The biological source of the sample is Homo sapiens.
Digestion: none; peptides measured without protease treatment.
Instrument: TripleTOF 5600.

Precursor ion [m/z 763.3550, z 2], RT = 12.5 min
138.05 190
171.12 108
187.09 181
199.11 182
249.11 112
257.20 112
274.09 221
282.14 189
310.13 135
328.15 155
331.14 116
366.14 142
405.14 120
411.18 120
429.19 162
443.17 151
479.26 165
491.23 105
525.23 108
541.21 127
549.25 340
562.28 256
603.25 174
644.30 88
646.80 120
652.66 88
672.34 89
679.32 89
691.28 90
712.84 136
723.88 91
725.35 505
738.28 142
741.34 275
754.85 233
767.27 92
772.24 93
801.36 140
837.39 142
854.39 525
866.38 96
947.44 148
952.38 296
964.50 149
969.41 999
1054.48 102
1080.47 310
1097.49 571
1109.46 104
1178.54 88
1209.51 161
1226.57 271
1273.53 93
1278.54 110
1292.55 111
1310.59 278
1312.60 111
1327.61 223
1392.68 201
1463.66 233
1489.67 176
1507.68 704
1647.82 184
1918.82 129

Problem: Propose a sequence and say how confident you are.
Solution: TPTEKDEYACRVN
Estimated confidence: 0.99

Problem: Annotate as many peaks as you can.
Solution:
  491.23 y4+
  562.28 y5+
  725.35 y6+
  854.39 y7+
  969.41 y8+
  1097.49 y9+
  549.25 y9++
  1226.57 y10+
  1327.61 y11+
  712.84 y12++
  199.11 b2+
  429.19 b4+
  672.34 b6+
  801.36 b7+
  837.39 y7-NH3+
  952.38 y8-NH3+
  1080.47 y9-NH3+
  1209.51 y10-NH3+
  1310.59 y11-NH3+
  282.14 b3-H2O+
  411.18 b4-H2O+
  328.15 b6-NH3++
  171.12 a2+
  754.85 parent-NH3++

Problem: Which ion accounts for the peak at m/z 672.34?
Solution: At m/z 672.34 the ion is b6+, which denotes the first 6 residues (TPTEKD), charge 1+.

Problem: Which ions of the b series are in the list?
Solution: b2, b4, b6 and b7.

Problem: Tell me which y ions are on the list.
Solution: y4, y5, y6, y7, y8, y9, y10, y11 and y12.